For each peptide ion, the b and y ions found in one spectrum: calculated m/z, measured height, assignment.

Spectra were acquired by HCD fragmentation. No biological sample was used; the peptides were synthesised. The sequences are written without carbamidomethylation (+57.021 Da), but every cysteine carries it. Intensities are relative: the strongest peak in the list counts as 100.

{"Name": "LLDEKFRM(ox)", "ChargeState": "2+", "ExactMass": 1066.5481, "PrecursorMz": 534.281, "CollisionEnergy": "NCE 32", "peaks": [[954.47, 15, "y7"], [841.39, 100, "y6"], [726.36, 25, "y5"], [597.32, 20, "y4"], [477.74, 41, "y7++"], [469.22, 29, "y3"], [421.20, 37, "y6++"], [363.68, 15, "y5++"], [342.20, 19, "b3"], [322.15, 7, "y2"], [227.18, 25, "b2"], [166.05, 66, "y1"]]}

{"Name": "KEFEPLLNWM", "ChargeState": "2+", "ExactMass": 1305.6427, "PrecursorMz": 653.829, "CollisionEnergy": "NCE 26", "peaks": [[1157.60, 20, "b9"], [971.52, 100, "b8"], [902.44, 3, "y7"], [857.48, 50, "b7"], [773.40, 29, "y6"], [744.39, 29, "b6"], [631.31, 3, "b5"], [579.30, 21, "b9++"], [563.26, 5, "y4"], [534.26, 33, "b4"], [486.26, 5, "b8++"], [450.18, 15, "y3"], [429.24, 4, "b7++"], [405.21, 6, "b3"], [336.14, 41, "y2"], [258.14, 3, "b2"], [150.06, 18, "y1"]]}

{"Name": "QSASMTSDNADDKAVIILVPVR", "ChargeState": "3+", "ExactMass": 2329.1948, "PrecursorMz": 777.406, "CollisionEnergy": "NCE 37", "peaks": [[1724.95, 5, "y16"], [1522.90, 4, "y14"], [1408.85, 7, "y13"], [1337.82, 16, "y12"], [1222.79, 13, "y11"], [1107.76, 19, "y10"], [979.67, 65, "y9"], [913.50, 12, "y17++"], [908.63, 63, "y8"], [862.98, 8, "y16++"], [809.56, 100, "y7"], [696.48, 84, "y6"], [583.39, 67, "y5"], [470.31, 39, "y4"], [371.24, 75, "y3"], [287.14, 9, "b3"], [216.10, 21, "b2"], [175.12, 40, "y1"]]}

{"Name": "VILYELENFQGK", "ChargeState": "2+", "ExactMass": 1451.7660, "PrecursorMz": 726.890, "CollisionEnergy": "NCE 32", "peaks": [[1353.70, 2, "y11"], [1240.62, 43, "y10"], [1127.54, 50, "y9"], [964.47, 44, "y8"], [835.43, 37, "y7"], [722.35, 27, "y6"], [618.35, 3, "b5"], [593.30, 25, "y5"], [564.27, 2, "y9++"], [489.31, 2, "b4"], [479.26, 17, "y4"], [332.19, 15, "y3"], [326.24, 24, "b3"], [213.16, 100, "b2"], [204.13, 14, "y2"], [147.11, 2, "y1"]]}

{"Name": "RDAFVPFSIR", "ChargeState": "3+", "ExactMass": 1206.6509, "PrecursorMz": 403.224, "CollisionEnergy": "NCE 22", "peaks": [[619.36, 87, "y5"], [589.31, 54, "b5"], [522.30, 23, "y4"], [490.24, 95, "b4"], [375.24, 17, "y3"], [343.17, 8, "b3"], [310.18, 100, "y5++"], [175.12, 2, "y1"]]}

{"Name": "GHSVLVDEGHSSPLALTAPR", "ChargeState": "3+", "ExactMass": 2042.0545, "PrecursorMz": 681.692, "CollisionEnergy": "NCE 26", "peaks": [[1012.58, 23, "y10"], [924.99, 100, "y18++"], [894.43, 5, "b9"], [881.48, 30, "y17++"], [850.93, 4, "b17++"], [838.51, 47, "y8"], [837.41, 5, "b8"], [831.94, 39, "y16++"], [800.41, 4, "b16++"], [775.40, 26, "y15++"], [743.87, 8, "b15++"], [725.87, 11, "y14++"], [708.37, 12, "b7"], [668.35, 16, "y13++"], [628.38, 9, "y6"], [603.83, 10, "y12++"], [603.28, 14, "b12++"], [575.32, 8, "y11++"], [559.76, 16, "b11++"], [557.34, 8, "y5"], [516.25, 14, "b10++"], [494.27, 10, "b5"], [444.26, 10, "y4"], [419.76, 8, "y8++"], [381.19, 4, "b4"], [343.21, 3, "y3"], [282.12, 19, "b3"], [272.17, 3, "y2"], [195.09, 68, "b2"], [175.12, 2, "y1"]]}

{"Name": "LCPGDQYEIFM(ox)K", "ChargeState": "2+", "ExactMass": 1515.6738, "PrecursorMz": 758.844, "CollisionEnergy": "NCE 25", "peaks": [[1243.57, 48, "y10"], [1146.51, 2, "y9"], [1089.49, 1, "y8"], [974.47, 2, "y7"], [846.41, 2, "y6"], [702.30, 9, "y11++"], [683.34, 2, "y5"], [622.29, 100, "y10++"], [554.30, 3, "y4"], [441.22, 4, "y3"], [294.15, 2, "y2"], [274.12, 33, "b2"], [147.11, 3, "y1"]]}

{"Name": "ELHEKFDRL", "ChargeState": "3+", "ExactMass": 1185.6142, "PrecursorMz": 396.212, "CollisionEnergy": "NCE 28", "peaks": [[807.44, 23, "y6"], [678.39, 27, "y5"], [550.30, 88, "y4"], [529.29, 19, "y8++"], [528.27, 23, "b8++"], [509.24, 3, "b4"], [472.75, 100, "y7++"], [404.22, 23, "y6++"], [403.23, 79, "y3"], [380.19, 10, "b3"], [339.70, 14, "y5++"], [288.20, 28, "y2"], [275.65, 10, "y4++"], [243.13, 2, "b2"], [132.10, 2, "y1"]]}

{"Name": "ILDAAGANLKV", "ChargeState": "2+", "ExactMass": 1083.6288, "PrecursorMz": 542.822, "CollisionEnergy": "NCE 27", "peaks": [[971.55, 20, "y10"], [858.47, 100, "y9"], [839.46, 3, "b9"], [743.44, 21, "y8"], [726.38, 3, "b8"], [672.40, 22, "y7"], [601.37, 23, "y6"], [544.35, 3, "y5"], [486.28, 2, "y10++"], [484.28, 4, "b5"], [473.31, 4, "y4"], [413.24, 4, "b4"], [359.27, 2, "y3"], [342.20, 19, "b3"], [246.18, 7, "y2"], [227.18, 32, "b2"]]}

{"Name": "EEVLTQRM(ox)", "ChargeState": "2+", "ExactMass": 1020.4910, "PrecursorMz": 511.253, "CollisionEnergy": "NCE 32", "peaks": [[892.46, 2, "y7"], [763.41, 30, "y6"], [664.34, 64, "y5"], [551.26, 100, "y4"], [450.21, 28, "y3"], [358.16, 12, "b3"], [332.68, 3, "y5++"], [322.15, 9, "y2"], [259.09, 51, "b2"]]}

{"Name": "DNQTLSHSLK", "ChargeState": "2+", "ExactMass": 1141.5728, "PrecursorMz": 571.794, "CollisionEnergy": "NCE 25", "peaks": [[996.47, 17, "b9"], [913.51, 29, "y8"], [883.39, 9, "b8"], [796.36, 7, "b7"], [785.45, 100, "y7"], [684.40, 55, "y6"], [659.30, 4, "b6"], [571.32, 78, "y5"], [514.28, 55, "y9++"], [484.29, 19, "y4"], [459.18, 27, "b4"], [457.26, 39, "y8++"], [358.14, 24, "b3"], [347.23, 22, "y3"], [260.20, 8, "y2"], [230.08, 28, "b2"], [147.11, 25, "y1"]]}